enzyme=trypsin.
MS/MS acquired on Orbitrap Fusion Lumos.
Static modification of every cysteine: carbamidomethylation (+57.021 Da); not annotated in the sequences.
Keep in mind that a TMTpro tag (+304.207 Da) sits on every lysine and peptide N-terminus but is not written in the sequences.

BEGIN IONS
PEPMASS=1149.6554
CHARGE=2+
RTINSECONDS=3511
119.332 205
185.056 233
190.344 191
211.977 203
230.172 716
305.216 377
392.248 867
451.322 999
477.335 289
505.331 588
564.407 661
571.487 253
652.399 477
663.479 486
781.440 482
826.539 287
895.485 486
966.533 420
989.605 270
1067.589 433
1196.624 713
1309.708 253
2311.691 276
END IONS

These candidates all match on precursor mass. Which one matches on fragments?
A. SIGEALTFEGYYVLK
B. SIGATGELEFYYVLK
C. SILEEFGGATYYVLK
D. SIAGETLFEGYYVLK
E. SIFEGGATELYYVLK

E
Matched b and y ions stand at 8 for A, 8 for B, 8 for C, 8 for D and 14 for E.

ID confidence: secure, 99%
Fragment annotation: 305.216: whole tag; 392.248: b_1; 451.322: y_1; 477.335: a_2; 505.331: b_2; 564.407: y_2; 652.399: b_3; 663.479: y_3; 781.440: b_4; 826.539: y_4; 895.485: b_6; 966.533: b_7; 989.605: y_5; 1067.589: b_8; 1196.624: b_9; 1309.708: b_10